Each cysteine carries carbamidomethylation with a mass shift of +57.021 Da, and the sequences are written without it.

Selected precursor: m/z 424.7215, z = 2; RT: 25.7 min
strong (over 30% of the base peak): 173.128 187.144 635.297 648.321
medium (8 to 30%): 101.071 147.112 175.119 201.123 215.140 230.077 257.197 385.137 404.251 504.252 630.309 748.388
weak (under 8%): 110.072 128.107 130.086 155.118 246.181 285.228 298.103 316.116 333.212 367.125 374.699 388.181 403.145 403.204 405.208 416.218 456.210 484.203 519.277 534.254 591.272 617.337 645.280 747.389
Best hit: TVEDASVK (confident, 99%)
Modifications: none; Explained intensity: 45%; Bonds covered: 7 of 7; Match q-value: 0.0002; Source protein: Dynein heavy chain at 16F (Dhc16F, Q9VWZ3); Organism: Drosophila melanogaster; Order not fixed by the main ion series: none
Matched peaks: 130.09 is y1-NH3, 147.11 is y1, 173.13 is a2, 201.12 is b2, 246.18 is y2, 298.10 is int. EDA-H2O, 316.12 is int. EDA, 333.21 is y3, 403.15 is int. EDAS, 404.25 is y4, 519.28 is y5, 630.31 is y6-H2O, 648.32 is y6, 747.39 is y7

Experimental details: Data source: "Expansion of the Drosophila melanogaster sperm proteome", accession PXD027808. This one is from Drosophila melanogaster. Recorded for this sample: strain: w1118; material: sperm from seminal vesicles; time: 7 days old; medium: cornmeal medium. Cleaved with trypsin. Mass spectrometer: Q Exactive.